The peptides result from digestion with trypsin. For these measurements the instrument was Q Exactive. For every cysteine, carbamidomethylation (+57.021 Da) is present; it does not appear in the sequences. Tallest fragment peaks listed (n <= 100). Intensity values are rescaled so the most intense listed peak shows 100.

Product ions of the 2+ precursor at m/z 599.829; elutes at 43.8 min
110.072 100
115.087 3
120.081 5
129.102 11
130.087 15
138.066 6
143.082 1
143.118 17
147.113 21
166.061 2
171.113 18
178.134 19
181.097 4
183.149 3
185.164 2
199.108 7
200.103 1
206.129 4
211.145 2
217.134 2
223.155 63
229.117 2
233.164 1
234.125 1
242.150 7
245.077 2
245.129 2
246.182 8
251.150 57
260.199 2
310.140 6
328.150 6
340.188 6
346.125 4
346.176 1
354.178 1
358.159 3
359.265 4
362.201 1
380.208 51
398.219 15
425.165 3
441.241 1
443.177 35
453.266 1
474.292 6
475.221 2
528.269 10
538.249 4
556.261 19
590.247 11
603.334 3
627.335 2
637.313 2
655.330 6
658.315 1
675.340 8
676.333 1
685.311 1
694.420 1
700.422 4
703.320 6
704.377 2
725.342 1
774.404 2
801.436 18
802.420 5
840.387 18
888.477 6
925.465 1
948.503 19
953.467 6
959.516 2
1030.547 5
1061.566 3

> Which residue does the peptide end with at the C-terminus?
Lysine, symbol K.

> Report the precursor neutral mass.
Result 1197.643 Da; calc: (m/z − 1.00728) × 2.

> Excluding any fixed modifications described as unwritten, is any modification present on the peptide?
No modifications to list.

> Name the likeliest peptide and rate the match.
{"HLFPTEDLVK": "secure"}

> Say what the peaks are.
mz,ion
110.072,Imm-H
223.155,a(2)
251.150,b(2)
380.208,b(3)-H2O
443.177,int. PTED
147.113,y(1)
556.261,int. PTEDL
948.503,y(8)
840.387,b(7)
801.436,y(7)
171.113,int. PT-CO
130.087,y(1)-NH3
398.219,b(3)
129.102,y(1)-H2O
246.182,y(2)
199.108,int. PT
953.467,b(8)
310.140,int. PTE-H2O
328.150,int. PTE
474.292,y(4)
655.330,int. PTEDLV
120.081,Imm-F
346.125,int. TED
359.265,y(3)
181.097,int. PT-H2O
603.334,y(5)
358.159,int. EDL
217.134,int. FP-CO
704.377,y(6)
229.117,int. DL
245.129,int. FP
245.077,int. ED
475.221,int. FPTE
346.176,int. FPT
354.178,b(6)-H2O 2+

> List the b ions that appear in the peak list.
b2, b3, b7 and b8.

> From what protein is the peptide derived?
Ornithine carbamoyltransferase (argF, S6A930, Treponema pedis), residues 198 to 207.